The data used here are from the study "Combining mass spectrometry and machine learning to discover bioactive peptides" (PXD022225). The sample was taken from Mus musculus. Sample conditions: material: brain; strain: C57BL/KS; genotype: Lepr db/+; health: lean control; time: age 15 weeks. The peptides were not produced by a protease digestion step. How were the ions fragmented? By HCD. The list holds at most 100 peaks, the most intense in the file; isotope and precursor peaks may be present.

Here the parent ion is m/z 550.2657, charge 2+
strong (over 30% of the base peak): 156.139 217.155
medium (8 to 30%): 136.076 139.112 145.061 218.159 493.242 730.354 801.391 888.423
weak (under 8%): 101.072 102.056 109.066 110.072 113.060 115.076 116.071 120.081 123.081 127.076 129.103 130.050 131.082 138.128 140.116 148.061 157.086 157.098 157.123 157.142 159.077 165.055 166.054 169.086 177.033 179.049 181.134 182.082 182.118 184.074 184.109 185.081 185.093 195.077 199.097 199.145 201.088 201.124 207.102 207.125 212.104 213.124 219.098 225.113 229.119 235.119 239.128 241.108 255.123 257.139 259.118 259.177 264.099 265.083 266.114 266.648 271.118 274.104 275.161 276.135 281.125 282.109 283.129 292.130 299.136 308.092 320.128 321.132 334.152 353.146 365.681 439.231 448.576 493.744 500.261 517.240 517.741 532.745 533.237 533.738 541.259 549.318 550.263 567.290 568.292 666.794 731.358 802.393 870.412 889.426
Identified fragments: 182.08 y1+ +Y, 283.13 y2+ +T, 439.23 y3+ +R, 567.29 y4+ +Q, 730.35 y5+ +Y, 365.68 y5++, 801.39 y6+ +A, 888.42 y7+ +S, 493.24 y8++ +P, 212.10 b2+ +NP, 299.14 b3+ +S, 533.24 b5+ +AY, 870.41 y7-H2O+, 195.08 b2-NH3+, 281.13 b3-H2O+, 282.11 b3-NH3+, 353.15 b4-NH3+, 184.11 a2+, 541.26 p-H2O++, 550.26 p++, 101.07 Imm-Q, 136.08 Imm-Y, 493.74 y8++ 13C, 568.29 y4+ 13C, 731.36 y5+ 13C, 802.39 y6+ 13C, 889.43 y7+ 13C
Match: NPSAYQRTY
Assignment confidence: 0.99
PTMs: none
Calculated mass: 1098.5094 Da
Share of listed intensity explained: 26%
Bonds covered: 8 of 8
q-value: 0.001
Protein match: Versican core protein (Vcan, Q62059)
Observed mass: 1098.517 Da
Residues the ladder does not order: none